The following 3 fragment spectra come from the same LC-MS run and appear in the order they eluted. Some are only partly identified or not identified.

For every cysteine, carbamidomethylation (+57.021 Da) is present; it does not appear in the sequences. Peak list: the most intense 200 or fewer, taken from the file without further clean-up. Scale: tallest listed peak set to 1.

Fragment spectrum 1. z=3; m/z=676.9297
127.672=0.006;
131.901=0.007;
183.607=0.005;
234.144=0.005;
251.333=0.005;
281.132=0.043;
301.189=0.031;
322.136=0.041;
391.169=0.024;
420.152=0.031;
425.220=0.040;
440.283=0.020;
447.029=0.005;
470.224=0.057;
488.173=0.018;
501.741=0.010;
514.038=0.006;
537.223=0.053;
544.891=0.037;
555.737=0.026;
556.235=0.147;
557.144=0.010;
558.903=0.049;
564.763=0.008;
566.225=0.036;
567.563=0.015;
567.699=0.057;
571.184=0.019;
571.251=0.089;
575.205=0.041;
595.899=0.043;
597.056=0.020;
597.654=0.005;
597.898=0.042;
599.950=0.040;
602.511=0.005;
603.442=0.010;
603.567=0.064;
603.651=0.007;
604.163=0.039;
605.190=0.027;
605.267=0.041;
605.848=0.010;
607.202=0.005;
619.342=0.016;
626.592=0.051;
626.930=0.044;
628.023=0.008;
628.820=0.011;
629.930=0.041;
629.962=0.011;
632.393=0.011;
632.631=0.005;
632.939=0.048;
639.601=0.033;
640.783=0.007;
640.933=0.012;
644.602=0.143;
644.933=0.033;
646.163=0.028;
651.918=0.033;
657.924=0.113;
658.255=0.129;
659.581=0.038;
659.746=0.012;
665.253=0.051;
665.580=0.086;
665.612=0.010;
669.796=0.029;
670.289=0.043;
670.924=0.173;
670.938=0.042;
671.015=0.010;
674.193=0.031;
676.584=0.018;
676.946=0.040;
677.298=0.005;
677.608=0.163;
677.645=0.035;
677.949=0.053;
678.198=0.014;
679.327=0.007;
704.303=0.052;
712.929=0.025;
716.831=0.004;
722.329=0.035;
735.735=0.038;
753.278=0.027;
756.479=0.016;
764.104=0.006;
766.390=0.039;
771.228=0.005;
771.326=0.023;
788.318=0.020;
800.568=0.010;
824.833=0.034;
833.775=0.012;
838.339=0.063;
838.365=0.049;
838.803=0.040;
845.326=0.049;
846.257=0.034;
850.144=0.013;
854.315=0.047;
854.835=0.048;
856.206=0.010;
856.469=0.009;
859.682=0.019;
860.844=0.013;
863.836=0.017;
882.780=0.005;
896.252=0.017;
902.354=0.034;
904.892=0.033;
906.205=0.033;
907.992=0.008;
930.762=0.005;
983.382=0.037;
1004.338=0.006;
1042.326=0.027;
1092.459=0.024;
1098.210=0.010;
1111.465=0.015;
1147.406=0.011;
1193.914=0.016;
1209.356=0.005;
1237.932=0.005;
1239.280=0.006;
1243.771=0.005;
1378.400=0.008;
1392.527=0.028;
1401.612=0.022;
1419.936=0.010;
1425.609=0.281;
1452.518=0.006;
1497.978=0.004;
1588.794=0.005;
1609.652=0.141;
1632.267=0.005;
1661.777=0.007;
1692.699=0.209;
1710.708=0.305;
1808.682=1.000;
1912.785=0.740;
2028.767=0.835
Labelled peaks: 301.189 is y3 +PGK, 766.390 is y7, 555.737 is y9++ +Y(+79.97)T, 605.267 is y10++ +V, 669.796 is y11++ +E, 1425.609 is y12 +S, 854.315 is y14++ +S(+79.97)D, 1808.682 is y15 +T, 603.567 is y15+++, 657.924 is y16+++ +Y, 322.136 is b3 +GYT, 604.163 is b5 +S(+79.97)D, 1378.400 is b11, 425.220 is y8-H2O++, 1092.459 is y9-H2O, 704.303 is y12-H2O++, 1609.652 is y14-H3PO4, 845.326 is y14-H2O++, 1710.708 is y15-H3PO4, 670.924 is parent-H2O+++, 2028.767 is parent, 658.255 is y16+++ M+1
Candidate: GYTS(+79.97)DSEVY(+79.97)TDHGRPGK
Confidence: tentative
Other possibilities: GYTSDS(+79.97)EVY(+79.97)TDHGRPGK, tentative; GYTSDS(+79.97)EVYT(+79.97)DHGRPGK, doubtful
Too few site-determining ions to place the modification firmly.
Neutral mass: 2027.767 Da

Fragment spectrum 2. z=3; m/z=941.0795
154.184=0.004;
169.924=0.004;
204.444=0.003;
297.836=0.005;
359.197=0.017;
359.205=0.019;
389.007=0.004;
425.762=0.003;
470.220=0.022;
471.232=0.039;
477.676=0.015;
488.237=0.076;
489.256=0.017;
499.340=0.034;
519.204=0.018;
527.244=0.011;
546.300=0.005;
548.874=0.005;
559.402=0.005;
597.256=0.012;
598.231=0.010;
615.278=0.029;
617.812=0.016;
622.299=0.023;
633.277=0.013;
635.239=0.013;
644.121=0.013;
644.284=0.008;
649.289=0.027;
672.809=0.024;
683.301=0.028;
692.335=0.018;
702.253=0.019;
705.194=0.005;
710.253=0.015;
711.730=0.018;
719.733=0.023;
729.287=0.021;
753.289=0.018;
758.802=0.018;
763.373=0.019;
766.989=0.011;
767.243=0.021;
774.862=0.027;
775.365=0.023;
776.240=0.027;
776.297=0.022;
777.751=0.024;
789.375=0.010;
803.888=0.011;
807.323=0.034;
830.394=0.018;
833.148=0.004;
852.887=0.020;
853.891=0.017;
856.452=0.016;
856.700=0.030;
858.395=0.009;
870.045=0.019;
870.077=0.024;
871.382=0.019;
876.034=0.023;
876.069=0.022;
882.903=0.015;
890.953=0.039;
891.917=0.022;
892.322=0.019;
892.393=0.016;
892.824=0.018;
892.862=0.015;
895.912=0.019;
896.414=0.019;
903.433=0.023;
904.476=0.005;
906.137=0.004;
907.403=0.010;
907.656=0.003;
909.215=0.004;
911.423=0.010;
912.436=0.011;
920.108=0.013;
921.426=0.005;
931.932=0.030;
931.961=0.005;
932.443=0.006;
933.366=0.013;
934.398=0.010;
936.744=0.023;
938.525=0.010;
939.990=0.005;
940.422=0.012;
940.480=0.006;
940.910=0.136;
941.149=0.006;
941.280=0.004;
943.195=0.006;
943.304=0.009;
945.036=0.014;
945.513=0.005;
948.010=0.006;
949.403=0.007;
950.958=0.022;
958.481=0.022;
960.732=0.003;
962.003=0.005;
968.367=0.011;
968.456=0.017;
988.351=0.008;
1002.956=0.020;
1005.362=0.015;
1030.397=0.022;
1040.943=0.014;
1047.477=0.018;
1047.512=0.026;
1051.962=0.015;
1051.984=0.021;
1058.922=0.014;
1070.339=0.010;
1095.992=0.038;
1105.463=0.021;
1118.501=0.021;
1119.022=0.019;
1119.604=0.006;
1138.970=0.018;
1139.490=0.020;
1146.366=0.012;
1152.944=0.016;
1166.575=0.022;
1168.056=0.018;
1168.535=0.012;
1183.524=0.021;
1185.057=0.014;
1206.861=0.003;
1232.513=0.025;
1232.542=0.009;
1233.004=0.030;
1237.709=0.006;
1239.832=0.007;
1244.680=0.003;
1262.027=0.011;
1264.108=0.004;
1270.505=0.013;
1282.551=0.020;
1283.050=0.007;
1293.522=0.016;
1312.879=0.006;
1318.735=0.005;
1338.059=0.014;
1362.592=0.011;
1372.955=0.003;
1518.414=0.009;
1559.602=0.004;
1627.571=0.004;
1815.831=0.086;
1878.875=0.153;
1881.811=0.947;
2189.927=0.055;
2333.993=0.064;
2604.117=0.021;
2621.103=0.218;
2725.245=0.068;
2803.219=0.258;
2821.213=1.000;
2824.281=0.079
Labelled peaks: 499.340 is y4, 968.456 is y9, 622.299 is y12++ +STS, 672.809 is y13++ +T, 1051.962 is y19++, 2189.927 is y20 +S, 1138.970 is y21++ +S, 2333.993 is y22 +G, 1282.551 is y24++ +TE, 2621.103 is y25 +G, 359.197 is b4, 488.237 is b5 +E, 907.403 is b10, 1338.059 is b26++, 1139.490 is y11-NH3, 892.862 is y16-NH3++, 949.403 is y17-NH3++, 1002.956 is y19-H3PO4++, 1118.501 is y22-H3PO4++, 2604.117 is y25-NH3, 470.220 is b5-H2O, 527.244 is b6-H2O, 2821.213 is parent, 1283.050 is y24++ M+1
Candidate: VTGTEGSSSTLVDY(+79.97)TSTSSTGGS(+79.97)PVRK
Confidence: tentative
Other possibilities: VTGTEGSSSTLVDY(+79.97)TSTSS(+79.97)TGGSPVRK, doubtful; VTGTEGSSS(+79.97)TLVDYTSTSSTGGS(+79.97)PVRK, doubtful; VTGTEGSSSTLVDY(+79.97)TSTSST(+79.97)GGSPVRK, doubtful
Too few site-determining ions to place the modification firmly.
Neutral mass: 2820.217 Da

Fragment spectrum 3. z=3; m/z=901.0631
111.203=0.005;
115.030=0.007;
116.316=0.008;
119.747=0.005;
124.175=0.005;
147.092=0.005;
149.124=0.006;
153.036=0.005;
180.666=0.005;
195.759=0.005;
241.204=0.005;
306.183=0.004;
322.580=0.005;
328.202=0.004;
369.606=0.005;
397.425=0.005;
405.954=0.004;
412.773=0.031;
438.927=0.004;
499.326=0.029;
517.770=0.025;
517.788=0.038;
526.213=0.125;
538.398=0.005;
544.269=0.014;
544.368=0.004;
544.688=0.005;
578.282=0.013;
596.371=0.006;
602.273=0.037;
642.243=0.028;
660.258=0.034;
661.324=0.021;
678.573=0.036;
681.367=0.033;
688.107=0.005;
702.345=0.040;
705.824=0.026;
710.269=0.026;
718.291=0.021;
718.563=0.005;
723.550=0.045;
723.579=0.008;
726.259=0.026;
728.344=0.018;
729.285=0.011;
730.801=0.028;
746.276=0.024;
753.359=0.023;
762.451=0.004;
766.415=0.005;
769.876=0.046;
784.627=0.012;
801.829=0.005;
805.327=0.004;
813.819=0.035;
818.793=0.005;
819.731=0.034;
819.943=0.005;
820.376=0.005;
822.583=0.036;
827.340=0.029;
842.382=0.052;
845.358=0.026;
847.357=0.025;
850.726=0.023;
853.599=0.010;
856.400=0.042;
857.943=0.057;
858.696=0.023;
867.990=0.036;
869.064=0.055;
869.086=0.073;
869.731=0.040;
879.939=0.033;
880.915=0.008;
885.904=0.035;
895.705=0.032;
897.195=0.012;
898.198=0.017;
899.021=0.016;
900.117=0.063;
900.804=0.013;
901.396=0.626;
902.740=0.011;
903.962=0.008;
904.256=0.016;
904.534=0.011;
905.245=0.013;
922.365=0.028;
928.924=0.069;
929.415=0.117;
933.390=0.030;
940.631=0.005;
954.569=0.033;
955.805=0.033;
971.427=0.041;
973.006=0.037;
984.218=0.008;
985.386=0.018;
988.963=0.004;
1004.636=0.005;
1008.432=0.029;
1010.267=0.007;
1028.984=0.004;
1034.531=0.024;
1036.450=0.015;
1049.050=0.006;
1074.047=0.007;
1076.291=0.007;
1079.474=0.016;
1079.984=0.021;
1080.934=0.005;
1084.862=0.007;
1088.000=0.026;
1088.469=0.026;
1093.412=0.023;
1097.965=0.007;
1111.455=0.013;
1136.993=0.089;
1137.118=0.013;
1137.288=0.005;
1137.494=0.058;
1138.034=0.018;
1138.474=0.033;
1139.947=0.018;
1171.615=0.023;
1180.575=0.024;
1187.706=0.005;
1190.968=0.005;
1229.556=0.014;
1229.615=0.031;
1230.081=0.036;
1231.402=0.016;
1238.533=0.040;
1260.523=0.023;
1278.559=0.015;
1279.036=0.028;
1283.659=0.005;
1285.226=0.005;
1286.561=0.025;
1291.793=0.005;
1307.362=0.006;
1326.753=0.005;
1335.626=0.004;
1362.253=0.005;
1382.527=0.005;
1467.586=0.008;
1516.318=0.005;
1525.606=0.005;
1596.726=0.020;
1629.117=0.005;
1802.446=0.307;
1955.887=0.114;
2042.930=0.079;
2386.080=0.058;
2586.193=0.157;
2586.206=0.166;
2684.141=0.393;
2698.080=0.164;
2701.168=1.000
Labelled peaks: 499.326 is y4, 753.359 is y6 +SS(+79.97), 1034.531 is y9 +PLA, 517.770 is y9++, 928.924 is y17++, 1955.887 is y18 +V, 2042.930 is y19 +S, 1079.474 is y20++ +D, 1136.993 is y21++ +D, 2386.080 is y22 +L, 1286.561 is y24++ +DA, 746.276 is b7, 845.358 is b8 +V, 328.202 is y6-H3PO4++, 879.939 is y17-H3PO4++, 1088.000 is y21-H3PO4++, 526.213 is b5-H2O, 827.340 is b8-H2O, 1190.968 is b23-H2O++, 2701.168 is parent, 1079.984 is y20++ M+1, 1137.494 is y21++ M+1
Candidate: EDALDDSVSSSSVHAS(+79.97)PLASS(+79.97)PVRK
Confidence: tentative
Other possibilities: EDALDDSVSSSSVHAS(+79.97)PLAS(+79.97)SPVRK, doubtful; EDALDDSVSSSS(+79.97)VHASPLASS(+79.97)PVRK, doubtful; EDALDDSVS(+79.97)SSSVHASPLASS(+79.97)PVRK, doubtful
Too few site-determining ions to place the modification firmly.
Neutral mass: 2700.167 Da

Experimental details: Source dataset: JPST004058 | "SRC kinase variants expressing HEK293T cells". The origin of the sample is Homo sapiens. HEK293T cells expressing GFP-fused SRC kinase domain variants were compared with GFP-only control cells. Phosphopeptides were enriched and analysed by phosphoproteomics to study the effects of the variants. Conditions of this sample: strain: HEK293T; material: cell lysate; extract: TiO2 phosphopeptide enrichment. The digest was prepared with trypsin.